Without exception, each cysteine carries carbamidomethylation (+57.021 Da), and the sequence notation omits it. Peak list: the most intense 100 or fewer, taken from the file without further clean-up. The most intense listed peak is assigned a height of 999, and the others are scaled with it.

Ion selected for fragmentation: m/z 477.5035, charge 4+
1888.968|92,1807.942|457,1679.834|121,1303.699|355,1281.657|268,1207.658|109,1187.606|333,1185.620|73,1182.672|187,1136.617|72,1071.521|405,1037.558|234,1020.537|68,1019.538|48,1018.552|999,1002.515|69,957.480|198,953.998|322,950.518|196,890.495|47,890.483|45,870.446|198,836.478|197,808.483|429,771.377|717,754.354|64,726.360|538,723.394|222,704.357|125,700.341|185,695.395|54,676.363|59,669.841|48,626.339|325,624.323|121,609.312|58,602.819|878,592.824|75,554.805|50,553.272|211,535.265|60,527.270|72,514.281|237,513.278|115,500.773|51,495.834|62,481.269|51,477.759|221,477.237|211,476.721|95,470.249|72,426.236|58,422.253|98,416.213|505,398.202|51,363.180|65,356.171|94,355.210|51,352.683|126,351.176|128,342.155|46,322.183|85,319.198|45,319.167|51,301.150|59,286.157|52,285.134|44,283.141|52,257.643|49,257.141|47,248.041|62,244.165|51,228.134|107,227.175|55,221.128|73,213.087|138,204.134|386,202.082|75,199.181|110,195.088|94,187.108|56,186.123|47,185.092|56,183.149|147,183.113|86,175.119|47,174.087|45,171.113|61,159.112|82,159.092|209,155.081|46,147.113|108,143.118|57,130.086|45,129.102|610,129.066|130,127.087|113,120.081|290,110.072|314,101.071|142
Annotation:
- y(1) +K, 147.113
- y(2) +G, 204.134
- y(4) +PD, 416.213
- y(5) +H, 553.272
- y(6) +F, 700.341
- y(7) +A, 771.377
- y(8) +V, 870.446
- y(9) +S, 957.480
- y(10) +N, 1071.521
- y(12) +PI, 1281.657
- y(13)^2+ +G, 669.841
- y(16) +GHF, 1679.834
- b(4), 422.253
- b(6) +FG, 626.339
- b(7) +P, 723.394
- b(8) +I, 836.478
- b(9) +N, 950.518
- b(10) +S, 1037.558
- b(11) +V, 1136.617
- b(12) +A, 1207.658
- y(1)-H2O, 129.102
- y(1)-NH3, 130.086
- y(2)-H2O, 186.123
- y(2)-NH3, 187.108
- y(3)-H2O, 301.150
- y(4)-H2O, 398.202
- y(5)-H2O, 535.265
- y(7)-NH3, 754.354
- b(6)-NH3, 609.312
- b(10)-H2O, 1019.538
- a(7), 695.395
- a(8), 808.483
- parent^2+, 953.998
- internal-GP-CO, 127.087
- internal-VA-CO, 143.118
- internal-GP, 155.081
- internal-VA, 171.113
- internal-NS-CO, 174.087
- internal-PD-CO, 185.092
- internal-GH, 195.088
- internal-NS, 202.082
- internal-PD, 213.087
- internal-IN, 228.134
- internal-HF-CO, 257.141
- internal-HF, 285.134
- internal-GHF, 342.155
- internal-AFH, 356.171
- internal-KGHF, 470.249
- immonium H, 110.072
- immonium F, 120.081
ID: VKGHFGPINSVAFHPDGK, almost certain
Modified residues: none
Formula: C88H131N25O23
Error: -0.0 ppm
Intensity explained: 52%
Bonds covered: 14 of 17
Protein: Eukaryotic translation initiation factor 3 subunit I (EIF3I, Q13347)
Location: 281-298
Taxon: Homo sapiens
Measured neutral mass: 1905.985 Da
Residues whose order the peaks leave open: V1-K2, G3-H4, P15-D16

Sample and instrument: The sample derives from Homo sapiens. The sample: strain: HCT116; material: cells; treatment: DSP crosslinking; extract: immunoprecipitation, on-bead tryptic digest. Proteins were subjected to digestion with trypsin. Mass spectrometer: Q Exactive Plus. Fragment m/z values are singly charged equivalents where a charge could be assigned, and as recorded otherwise.